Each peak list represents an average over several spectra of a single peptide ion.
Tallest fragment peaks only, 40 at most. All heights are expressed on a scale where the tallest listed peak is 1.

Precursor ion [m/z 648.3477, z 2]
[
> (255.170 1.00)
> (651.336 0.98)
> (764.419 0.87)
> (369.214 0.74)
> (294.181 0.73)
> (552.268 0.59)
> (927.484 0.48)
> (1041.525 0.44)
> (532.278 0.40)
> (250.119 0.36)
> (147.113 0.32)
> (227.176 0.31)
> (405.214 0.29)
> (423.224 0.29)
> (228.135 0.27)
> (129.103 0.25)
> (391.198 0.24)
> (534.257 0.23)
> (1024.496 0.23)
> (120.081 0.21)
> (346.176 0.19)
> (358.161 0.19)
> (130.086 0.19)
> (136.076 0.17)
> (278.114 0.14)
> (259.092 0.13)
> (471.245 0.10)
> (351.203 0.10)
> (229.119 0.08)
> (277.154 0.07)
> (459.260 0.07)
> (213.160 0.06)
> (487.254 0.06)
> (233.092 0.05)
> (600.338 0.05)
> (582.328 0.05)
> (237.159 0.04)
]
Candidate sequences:
* [+27.9949]-LINYLVEEFK	99%
Mods: formylation on the N-terminus; Calculated mass: 1294.6809 Da; Share of listed intensity explained: 96%; Source protein: Chaperone protein DnaK (dnaK, P0A6Y8); Residues: 236-245; Order not fixed by the main ion series: L1-I2
Interpreted peaks: y1 = 147.113 | y2 = 294.181 | y3 = 423.224 | y4 = 552.268 | y5 = 651.336 | y6 = 764.419 | y7 = 927.484 | y8 = 1041.525 | b2 = 255.170 | b3 = 369.214 | b4 = 532.278 | y1-H2O = 129.103 | y1-NH3 = 130.086 | y2-NH3 = 277.154 | y3-H2O = 405.214 | y4-H2O = 534.257 | y8-NH3 = 1024.496 | b2-H2O = 237.159 | b3-H2O = 351.203 | a2 = 227.176 | int(LV) = 213.160 | int(IN) = 228.135 | int(VE) = 229.119 | int(NY-CO) = 250.119 | int(EE) = 259.092 | int(NY) = 278.114 | int(VEE) = 358.161 | int(INY) = 391.198 | int(LVEE) = 471.245 | immonium F = 120.081 | immonium Y = 136.076

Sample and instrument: Sample: Escherichia coli. The method of fragmentation was HCD.